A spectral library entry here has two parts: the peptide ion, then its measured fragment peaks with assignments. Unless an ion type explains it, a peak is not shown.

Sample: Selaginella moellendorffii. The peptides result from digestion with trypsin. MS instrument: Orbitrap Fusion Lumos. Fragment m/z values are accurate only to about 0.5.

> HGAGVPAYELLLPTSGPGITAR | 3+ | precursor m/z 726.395
* 479.1/250 (y10++)
* 498.5/191 (b10++)
* 535.6/74 (y11++)
* 555.1/638 (b11++)
* 611.7/809 (b12++)
* 614.6/97 (y6)
* 615.5/43 (y6 iso1)
* 671.6/265 (y7)
* 672.6/97 (y7 iso1)
* 745.3/165 (b15-H2O++)
* 758.6/58 (y8)
* 773.8/89 (b16-H2O++)
* 782.8/114 (b16++)
* 859.7/100 (y9 or b18++)
* 882.7/84 (b9)
* 916.4/350 (b19++)
* 938.8/62 (y10-H2O)
* 956.7/999 (y10)
* 957.7/373 (y10 iso1)
* 995.8/124 (b10)
* 996.7/42 (b10 iso1)
* 1069.9/74 (y11)
* 1070.9/30 (y11 iso1)
* 1108.9/131 (b11)
* 1109.8/59 (b11 iso1)
* 1221.9/244 (b12)
* 1222.9/129 (b12 iso1)
ID confidence: 0.99

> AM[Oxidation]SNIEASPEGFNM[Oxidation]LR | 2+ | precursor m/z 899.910
* 533.4/79 (b5)
* 549.4/118 (y4)
* 716.5/89 (b7-NH3)
* 733.5/100 (b7)
* 753.6/137 (y6)
* 803.5/141 (b8-NH3)
* 820.6/252 (b8)
* 821.6/85 (b8 iso1)
* 882.5/647 (y7)
* 979.7/999 (y8)
* 980.7/455 (y8 iso1)
* 1066.8/487 (y9)
* 1067.8/300 (y9 iso1)
* 1137.8/315 (y10)
* 1138.7/265 (y10 iso1)
* 1250.7/90 (b12)
* 1266.9/366 (y11)
* 1267.9/207 (y11 iso1)
* 1380.0/78 (y12)
ID confidence: 0.99

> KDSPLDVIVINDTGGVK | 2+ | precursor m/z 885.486
* 461.5/70 (y5)
* 541.5/49 (b5)
* 576.5/46 (y6)
* 638.6/57 (b6-H2O)
* 656.5/192 (b6)
* 690.6/242 (y7)
* 691.7/41 (y7 iso1)
* 755.6/155 (b7)
* 756.7/62 (b7 iso1)
* 803.6/284 (y8)
* 804.8/74 (y8 iso1)
* 868.7/212 (b8)
* 869.8/121 (b8 iso1)
* 876.8/161 (prec-H2O++)
* 902.7/295 (y9)
* 903.7/58 (y9 iso1)
* 967.8/167 (b9)
* 968.8/62 (b9 iso1)
* 1015.8/420 (y10)
* 1016.8/114 (y10 iso1)
* 1080.8/999 (b10)
* 1081.8/580 (b10 iso1)
* 1114.9/352 (y11)
* 1115.9/137 (y11 iso1)
* 1229.9/150 (y12)
* 1230.9/54 (y12 iso1)
* 1310.0/162 (b12)
* 1310.9/79 (b12 iso1)
* 1440.1/173 (y14)
* 1441.1/91 (y14 iso1)
* 1527.1/97 (y15)
* 1528.2/51 (y15 iso1)
* 1624.0/107 (b16)
ID confidence: 0.99

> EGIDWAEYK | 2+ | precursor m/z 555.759
* 310.3/217 (y2)
* 397.3/311 (b4-H2O)
* 398.3/64 (b4-H2O iso1)
* 421.4/60 (y3-H2O)
* 439.4/216 (y3)
* 440.4/64 (y3 iso1)
* 510.4/999 (y4)
* 511.4/285 (y4 iso1)
* 546.9/120 (prec-H2O++)
* 583.4/444 (b5-H2O)
* 584.4/122 (b5-H2O iso1)
* 654.4/294 (b6-H2O)
* 655.4/116 (b6-H2O iso1)
* 696.5/423 (y5)
* 697.5/151 (y5 iso1)
* 783.5/197 (b7-H2O)
* 784.5/67 (b7-H2O iso1)
* 811.5/379 (y6)
* 812.5/177 (y6 iso1)
* 924.6/56 (y7)
* 925.6/29 (y7 iso1)
* 946.6/91 (b8-H2O)
* 947.5/35 (b8-H2O iso1)
ID confidence: 0.99

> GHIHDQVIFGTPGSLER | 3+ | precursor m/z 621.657
* 380.4/92 (y7++)
* 394.5/190 (b7++)
* 399.9/98 (y8-H2O++)
* 451.0/731 (b8++)
* 473.6/172 (y9-H2O++)
* 482.6/100 (y9++)
* 524.6/538 (b9++)
* 539.2/88 (y10++)
* 553.1/186 (b10++)
* 561.6/95 (y5)
* 594.7/189 (b11-H2O++)
* 603.6/999 (b11++)
* 641.5/168 (y6-NH3)
* 658.5/549 (y6)
* 659.5/168 (y6 iso1)
* 688.5/48 (b6)
* 759.7/96 (y7)
* 780.7/90 (b15++)
* 787.6/195 (b7)
* 788.6/59 (b7 iso1)
* 816.6/278 (y8)
* 817.7/119 (y8 iso1)
* 900.6/184 (b8)
* 963.7/207 (y9)
* 964.7/143 (y9 iso1)
* 1205.9/57 (b11)
ID confidence: 0.99